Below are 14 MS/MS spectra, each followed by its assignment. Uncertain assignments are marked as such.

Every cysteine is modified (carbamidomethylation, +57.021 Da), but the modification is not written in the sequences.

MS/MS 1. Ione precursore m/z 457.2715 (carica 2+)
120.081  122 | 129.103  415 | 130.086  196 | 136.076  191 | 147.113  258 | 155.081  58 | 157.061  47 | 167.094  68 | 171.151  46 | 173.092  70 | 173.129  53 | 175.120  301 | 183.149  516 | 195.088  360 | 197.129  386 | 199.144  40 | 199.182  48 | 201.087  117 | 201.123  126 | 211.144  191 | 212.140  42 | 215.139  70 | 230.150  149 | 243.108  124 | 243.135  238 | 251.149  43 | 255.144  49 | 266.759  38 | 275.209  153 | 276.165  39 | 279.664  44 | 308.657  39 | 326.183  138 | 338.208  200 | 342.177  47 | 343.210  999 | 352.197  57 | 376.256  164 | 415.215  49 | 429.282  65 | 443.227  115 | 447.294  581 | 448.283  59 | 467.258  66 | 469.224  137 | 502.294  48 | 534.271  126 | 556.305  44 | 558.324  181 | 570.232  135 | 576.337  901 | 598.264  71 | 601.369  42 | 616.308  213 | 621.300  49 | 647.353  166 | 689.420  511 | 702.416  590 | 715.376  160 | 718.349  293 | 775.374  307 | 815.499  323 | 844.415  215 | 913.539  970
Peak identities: y1-H2O 129.103, y1-NH3 130.086, y1 147.113, a2 197.129, y2 275.209, y5-H2O^2 279.664, b3 338.208, y3 376.256, y4-H2O 429.282, y4 447.294, y5-H2O 558.324, y5 576.337, y6 689.420, p 913.539
Possible identities:
#1 [-17.0265]-QLLEATKK | 99%
Theoretical neutral mass: 912.5280 Da; Explained intensity: 40%

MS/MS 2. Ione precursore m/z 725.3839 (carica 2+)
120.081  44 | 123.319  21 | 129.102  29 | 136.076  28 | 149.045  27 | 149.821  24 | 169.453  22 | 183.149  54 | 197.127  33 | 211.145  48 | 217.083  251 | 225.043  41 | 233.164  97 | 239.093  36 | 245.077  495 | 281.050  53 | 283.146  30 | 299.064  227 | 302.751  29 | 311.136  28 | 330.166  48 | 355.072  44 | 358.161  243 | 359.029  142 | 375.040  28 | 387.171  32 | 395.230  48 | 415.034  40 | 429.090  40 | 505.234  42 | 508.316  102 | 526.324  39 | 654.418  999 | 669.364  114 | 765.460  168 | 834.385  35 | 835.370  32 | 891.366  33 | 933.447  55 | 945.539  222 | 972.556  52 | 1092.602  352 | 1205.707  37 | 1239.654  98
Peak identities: imm F 120.081, y1-H2O 129.102, imm Y 136.076, a2 217.083, b2 245.077, a3 330.166, b3 358.161, internal-PPSL 395.230, b4 505.234, internal-PPSLI 508.316, y6 654.418, y7-NH3 765.460, y8 945.539, y9 1092.602, y10 1205.707
Possible identities:
#1 DEIFYQPPSLIK | 90%
Theoretical neutral mass: 1448.7551 Da; Explained intensity: 67%

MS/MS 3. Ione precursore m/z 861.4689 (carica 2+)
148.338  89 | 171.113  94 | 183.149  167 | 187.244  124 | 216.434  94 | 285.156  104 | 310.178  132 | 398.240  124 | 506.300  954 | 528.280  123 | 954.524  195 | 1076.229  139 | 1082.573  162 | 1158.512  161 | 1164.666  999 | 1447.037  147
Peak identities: b2 171.113, internal-GLN 285.156, y2 310.178, b4 398.240, y4 506.300, y8 954.524, y10 1164.666
Possible identities:
#1 LGLNCPIYATLPVYK | 90%
Theoretical neutral mass: 1720.9222 Da; Explained intensity: 68%

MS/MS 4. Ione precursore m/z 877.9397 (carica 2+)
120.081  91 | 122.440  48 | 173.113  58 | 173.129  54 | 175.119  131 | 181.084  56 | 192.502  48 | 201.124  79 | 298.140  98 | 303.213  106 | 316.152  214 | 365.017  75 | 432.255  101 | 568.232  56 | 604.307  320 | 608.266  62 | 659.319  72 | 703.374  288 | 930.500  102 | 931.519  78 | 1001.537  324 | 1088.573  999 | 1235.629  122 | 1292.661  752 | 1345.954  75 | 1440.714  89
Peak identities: imm F 120.081, a2 173.129, y1 175.119, b2 201.124, b3-H2O 298.140, y2 303.213, b3 316.152, y3 432.255, y5 604.307, y6 703.374, y8 930.500, y9 1001.537, y10 1088.573, y11 1235.629, y12 1292.661
Possible identities:
#1 VTDFGFSANIVGDEKR | 99%
Theoretical neutral mass: 1753.8635 Da; Explained intensity: 84%

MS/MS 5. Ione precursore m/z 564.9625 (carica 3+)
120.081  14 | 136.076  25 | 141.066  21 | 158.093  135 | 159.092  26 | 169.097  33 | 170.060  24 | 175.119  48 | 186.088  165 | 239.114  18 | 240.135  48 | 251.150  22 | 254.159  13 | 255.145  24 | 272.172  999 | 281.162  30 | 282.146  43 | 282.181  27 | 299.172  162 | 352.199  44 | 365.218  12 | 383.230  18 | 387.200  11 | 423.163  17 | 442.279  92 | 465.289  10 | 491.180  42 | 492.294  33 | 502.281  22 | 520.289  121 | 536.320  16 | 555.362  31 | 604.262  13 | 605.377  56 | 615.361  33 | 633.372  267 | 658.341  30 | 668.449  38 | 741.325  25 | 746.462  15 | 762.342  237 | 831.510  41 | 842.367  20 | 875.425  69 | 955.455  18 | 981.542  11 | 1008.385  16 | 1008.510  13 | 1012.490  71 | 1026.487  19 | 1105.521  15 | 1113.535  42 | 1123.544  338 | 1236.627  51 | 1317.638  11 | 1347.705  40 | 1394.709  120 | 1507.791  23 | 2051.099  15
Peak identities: imm Y 136.076, a2 158.093, internal-PA 169.097, y1 175.119, b2 186.088, internal-TH 239.114, internal-HL 251.150, y2-H2O 254.159, y2-NH3 255.145, y2 272.172, b3-H2O 281.162, b3-NH3 282.146, internal-ALP 282.181, b3 299.172, internal-LTH 352.199, internal-PALT 383.230, y3 387.200, internal-PYDD 491.180, internal-PALTH 520.289, internal-PALTHL 633.372, y6 762.342, y7 875.425, y8 1012.490, y9 1113.535, y12 1394.709, y13 1507.791
Possible identities:
#1 NALPALTHLPYDDPR | 99%
Theoretical neutral mass: 1691.8631 Da; Explained intensity: 70%

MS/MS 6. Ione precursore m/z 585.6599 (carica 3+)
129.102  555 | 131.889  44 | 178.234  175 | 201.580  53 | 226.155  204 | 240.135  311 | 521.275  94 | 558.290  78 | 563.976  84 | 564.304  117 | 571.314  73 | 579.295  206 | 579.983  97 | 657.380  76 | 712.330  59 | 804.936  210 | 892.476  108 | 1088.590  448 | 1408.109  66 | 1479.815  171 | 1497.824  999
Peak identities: y1-H2O 129.102, internal-PK 226.155, b2-H2O 240.135, b5-H2O 521.275, p-NH3^3 579.983, y13^2 657.380, b16^2 804.936, y9 892.476, y11 1088.590, y15-H2O 1479.815, y15 1497.824
Possible identities:
#1 KEPSPKPVAESSSGVKK | 90%
Theoretical neutral mass: 1753.9574 Da; Explained intensity: 77%

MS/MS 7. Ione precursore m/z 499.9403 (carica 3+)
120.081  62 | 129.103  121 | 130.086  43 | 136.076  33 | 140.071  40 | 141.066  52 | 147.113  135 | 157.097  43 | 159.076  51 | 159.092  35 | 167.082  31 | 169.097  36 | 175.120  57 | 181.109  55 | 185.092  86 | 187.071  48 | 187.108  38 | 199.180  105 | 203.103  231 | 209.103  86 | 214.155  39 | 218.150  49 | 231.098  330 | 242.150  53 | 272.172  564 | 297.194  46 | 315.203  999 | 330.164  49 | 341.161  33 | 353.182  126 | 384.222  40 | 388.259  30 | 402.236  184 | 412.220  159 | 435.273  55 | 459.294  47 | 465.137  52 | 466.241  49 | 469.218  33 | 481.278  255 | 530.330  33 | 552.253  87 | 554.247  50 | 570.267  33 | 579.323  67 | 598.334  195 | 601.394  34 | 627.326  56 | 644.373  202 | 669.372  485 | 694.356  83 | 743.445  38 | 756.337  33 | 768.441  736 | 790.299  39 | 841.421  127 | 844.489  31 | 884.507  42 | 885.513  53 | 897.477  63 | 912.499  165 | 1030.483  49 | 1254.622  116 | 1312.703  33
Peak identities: imm F 120.081, y1-H2O 129.103, y1-NH3 130.086, y1 147.113, a2 199.180, y10-H2O^2 627.326, y8 1030.483, y10-NH3 1254.622
Possible identities:
#1 LLQINEEHNIFK | 60%

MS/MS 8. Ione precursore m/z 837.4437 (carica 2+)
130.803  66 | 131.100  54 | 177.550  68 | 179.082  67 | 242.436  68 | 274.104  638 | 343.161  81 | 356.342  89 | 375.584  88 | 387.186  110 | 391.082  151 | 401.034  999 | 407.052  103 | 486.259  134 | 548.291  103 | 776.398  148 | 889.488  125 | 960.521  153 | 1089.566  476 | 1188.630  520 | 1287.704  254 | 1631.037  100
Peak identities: b3 274.104, internal-VEN 343.161, b4 387.186, b5 486.259, y5 548.291, y7 776.398, y8 889.488, y9 960.521, y10 1089.566, y11 1188.630, y12 1287.704
Possible identities:
#1 SADLVVEAIVENMGVK | 99%
Theoretical neutral mass: 1672.8706 Da; Explained intensity: 60%

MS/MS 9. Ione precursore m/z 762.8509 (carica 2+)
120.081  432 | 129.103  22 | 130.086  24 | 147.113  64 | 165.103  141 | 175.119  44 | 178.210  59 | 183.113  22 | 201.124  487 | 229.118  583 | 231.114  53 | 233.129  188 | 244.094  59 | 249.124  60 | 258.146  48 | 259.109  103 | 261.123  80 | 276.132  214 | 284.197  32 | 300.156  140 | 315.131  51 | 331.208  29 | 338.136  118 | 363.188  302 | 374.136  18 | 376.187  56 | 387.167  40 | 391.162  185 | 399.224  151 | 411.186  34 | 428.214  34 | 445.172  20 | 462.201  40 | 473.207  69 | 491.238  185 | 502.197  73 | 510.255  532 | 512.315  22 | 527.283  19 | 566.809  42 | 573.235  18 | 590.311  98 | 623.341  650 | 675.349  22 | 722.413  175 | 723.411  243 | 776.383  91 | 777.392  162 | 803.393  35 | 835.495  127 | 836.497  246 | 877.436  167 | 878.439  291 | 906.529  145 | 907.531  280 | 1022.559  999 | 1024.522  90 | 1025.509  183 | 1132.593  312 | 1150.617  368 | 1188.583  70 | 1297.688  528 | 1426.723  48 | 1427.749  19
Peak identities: imm F 120.081, y1 175.119, y3 331.208, b3 338.136, y4 491.238, y5 590.311, y6 776.383, y7 877.436, y8 1024.522
Possible identities:
#1 [-17.0265]-QEPYFTWVCGVR | 90%
Theoretical neutral mass: 1523.6867 Da; Explained intensity: 12%

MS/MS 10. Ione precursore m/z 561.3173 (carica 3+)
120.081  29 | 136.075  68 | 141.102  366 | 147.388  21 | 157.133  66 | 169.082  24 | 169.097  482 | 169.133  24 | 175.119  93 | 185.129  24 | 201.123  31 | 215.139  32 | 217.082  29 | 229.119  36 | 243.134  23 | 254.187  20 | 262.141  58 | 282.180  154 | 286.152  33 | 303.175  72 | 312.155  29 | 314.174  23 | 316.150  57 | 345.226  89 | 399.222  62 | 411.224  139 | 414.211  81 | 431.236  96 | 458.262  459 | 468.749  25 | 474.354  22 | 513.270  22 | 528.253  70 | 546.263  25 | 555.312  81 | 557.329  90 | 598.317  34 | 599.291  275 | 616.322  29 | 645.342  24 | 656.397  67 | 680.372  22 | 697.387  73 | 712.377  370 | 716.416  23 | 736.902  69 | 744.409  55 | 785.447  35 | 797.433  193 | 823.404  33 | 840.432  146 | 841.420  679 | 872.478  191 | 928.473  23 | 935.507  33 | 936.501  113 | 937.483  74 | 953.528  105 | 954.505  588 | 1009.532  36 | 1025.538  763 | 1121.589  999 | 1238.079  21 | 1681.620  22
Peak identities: a2 201.123, b2 229.119, y2 262.141, y4 458.262, b5 555.312, y5 557.329, y6 656.397, b7-NH3 680.372, b7 697.387, y7 785.447, y8 872.478, b10-NH3 1009.532
Possible identities:
#1 VEINVAAISEVVPVDK | 90%
Theoretical neutral mass: 1680.9298 Da; Explained intensity: 14%

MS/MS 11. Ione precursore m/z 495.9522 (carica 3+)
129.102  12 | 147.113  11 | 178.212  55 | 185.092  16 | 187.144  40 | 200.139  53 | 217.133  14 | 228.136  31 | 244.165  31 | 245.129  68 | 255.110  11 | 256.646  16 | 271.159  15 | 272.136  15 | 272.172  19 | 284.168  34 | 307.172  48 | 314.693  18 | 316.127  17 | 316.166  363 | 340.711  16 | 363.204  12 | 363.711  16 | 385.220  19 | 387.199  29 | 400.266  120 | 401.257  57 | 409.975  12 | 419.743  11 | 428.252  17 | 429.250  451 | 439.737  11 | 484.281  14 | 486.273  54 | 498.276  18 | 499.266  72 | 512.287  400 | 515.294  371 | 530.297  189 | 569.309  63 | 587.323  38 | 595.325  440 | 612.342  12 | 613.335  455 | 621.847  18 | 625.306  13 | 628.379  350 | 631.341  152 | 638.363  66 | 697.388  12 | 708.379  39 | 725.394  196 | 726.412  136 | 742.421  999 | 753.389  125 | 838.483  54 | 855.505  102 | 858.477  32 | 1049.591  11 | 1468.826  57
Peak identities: y1-H2O 129.102, y1 147.113, internal-NI-CO 200.139, internal-NI 228.136, y5-H2O^2 307.172, b6^2 314.693, b7-NH3^2 363.204, y6-H2O^2 363.711, b8-NH3^2 419.743, b8^2 428.252, y5-H2O 613.335, b6 628.379, y5 631.341, b7-NH3 725.394, y6-H2O 726.412, b7 742.421, b8-NH3 838.483, b8 855.505
Possible identities:
#1 LSLTGRNIENLQK | 65%

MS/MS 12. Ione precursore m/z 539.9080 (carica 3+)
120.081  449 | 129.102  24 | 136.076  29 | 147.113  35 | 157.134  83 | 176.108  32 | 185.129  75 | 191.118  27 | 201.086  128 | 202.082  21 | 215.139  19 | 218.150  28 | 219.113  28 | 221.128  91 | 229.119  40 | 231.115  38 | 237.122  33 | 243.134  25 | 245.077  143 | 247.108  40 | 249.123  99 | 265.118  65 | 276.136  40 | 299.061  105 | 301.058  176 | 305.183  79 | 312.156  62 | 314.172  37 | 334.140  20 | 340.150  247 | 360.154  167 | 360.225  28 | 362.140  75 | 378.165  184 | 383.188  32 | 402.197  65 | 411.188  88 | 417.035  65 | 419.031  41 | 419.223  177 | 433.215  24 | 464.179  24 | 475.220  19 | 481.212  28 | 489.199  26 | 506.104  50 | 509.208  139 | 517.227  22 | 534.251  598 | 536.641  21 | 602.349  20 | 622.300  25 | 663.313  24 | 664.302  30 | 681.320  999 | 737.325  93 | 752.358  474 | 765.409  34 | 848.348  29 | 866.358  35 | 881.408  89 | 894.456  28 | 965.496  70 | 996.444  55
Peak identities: imm F 120.081, y1-H2O 129.102, y1 147.113, internal-AF-CO 191.118, internal-EA 201.086, internal-NS 202.082, y2 218.150, internal-AF 219.113, a2 221.128, internal-LD 229.119, b2-H2O 231.115, internal-DE 245.077, b2 249.123, y3 305.183, internal-AFD 334.140, b3-H2O 360.154, internal-TEM 362.140, b3 378.165, y4-NH3 402.197, y4 419.223, internal-FDNS 464.179, internal-TEML 475.220, a4 481.212, internal-EMLD 489.199, b4 509.208, y5-NH3 517.227, y5 534.251, b5 622.300, y6-H2O 663.313, y6-NH3 664.302, y6 681.320, b6 737.325, y7 752.358, b7-H2O 848.348, b7 866.358, y8 881.408
Possible identities:
#1 FTEMLDEAFDNSAK | 99%
Theoretical neutral mass: 1616.7028 Da; Explained intensity: 74%

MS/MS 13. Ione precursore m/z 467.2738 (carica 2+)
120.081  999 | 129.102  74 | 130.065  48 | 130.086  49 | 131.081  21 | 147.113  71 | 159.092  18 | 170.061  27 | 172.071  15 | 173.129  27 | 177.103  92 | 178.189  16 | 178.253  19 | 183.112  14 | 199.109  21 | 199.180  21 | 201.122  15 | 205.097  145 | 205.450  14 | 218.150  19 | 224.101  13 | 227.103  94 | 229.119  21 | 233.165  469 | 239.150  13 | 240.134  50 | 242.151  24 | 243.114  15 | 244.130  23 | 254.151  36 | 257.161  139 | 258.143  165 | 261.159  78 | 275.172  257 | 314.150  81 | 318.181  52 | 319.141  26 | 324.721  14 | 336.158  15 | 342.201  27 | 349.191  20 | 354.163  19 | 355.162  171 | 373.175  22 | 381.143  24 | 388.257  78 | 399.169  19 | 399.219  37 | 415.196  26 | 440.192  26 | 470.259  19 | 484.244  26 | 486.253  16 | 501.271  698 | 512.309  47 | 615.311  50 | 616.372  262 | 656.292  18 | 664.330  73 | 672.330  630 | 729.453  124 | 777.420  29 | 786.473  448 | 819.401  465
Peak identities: imm F 120.081, y1-H2O 129.102, y1-NH3 130.086, y1 147.113, a2 177.103, internal-LD-CO 201.122, b2 205.097, internal-LD 229.119, internal-LQ 242.151, y2-H2O 257.161, y2-NH3 258.143, y2 275.172, b3 318.181, internal-LLD 342.201, y3 388.257, internal-LDLQ 470.259, y4-NH3 486.253, y5 616.372, y6 729.453, y7 786.473
Possible identities:
#1 FGLLDLQK | 98%
Theoretical neutral mass: 932.5331 Da; Explained intensity: 46%

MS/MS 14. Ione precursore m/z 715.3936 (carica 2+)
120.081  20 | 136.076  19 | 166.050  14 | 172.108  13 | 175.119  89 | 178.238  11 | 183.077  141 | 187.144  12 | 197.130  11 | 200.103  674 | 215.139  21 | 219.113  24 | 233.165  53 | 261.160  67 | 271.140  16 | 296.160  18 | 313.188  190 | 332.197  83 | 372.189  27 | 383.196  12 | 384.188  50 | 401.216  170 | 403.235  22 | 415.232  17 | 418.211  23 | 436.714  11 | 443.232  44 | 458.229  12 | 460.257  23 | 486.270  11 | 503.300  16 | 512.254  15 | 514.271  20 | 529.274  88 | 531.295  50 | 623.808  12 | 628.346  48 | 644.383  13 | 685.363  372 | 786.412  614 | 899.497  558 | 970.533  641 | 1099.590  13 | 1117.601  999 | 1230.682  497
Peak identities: imm F 120.081, a2 172.108, y1 175.119, b2-NH3 183.077, internal-LT-CO 187.144, internal-LT-H2O 197.130, b2 200.103, internal-LT 215.139, internal-FA 219.113, internal-IF-CO 233.165, internal-IF 261.160, b3-NH3 296.160, b3 313.188, internal-IFA 332.197, y3-NH3 384.188, y3 401.216, b4-NH3 443.232, b4 460.257, a5 503.300, b5-NH3 514.271, y4 529.274, b5 531.295, y5 628.346, b6 644.383, y6 685.363, y7 786.412, y8 899.497, y9 970.533, y10-H2O 1099.590, y10 1117.601, y11 1230.682
Possible identities:
#1 AQIFALTGVQPER | 99%
Theoretical neutral mass: 1428.7725 Da; Explained intensity: 96%

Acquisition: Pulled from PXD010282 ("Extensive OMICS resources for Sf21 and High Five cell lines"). The study's record names Spodoptera frugiperda and Trichoplusia ni. Cleavage enzyme: trypsin. Peaks come from MaxQuant's processed lists, in which most multiply charged fragments are given as 1+.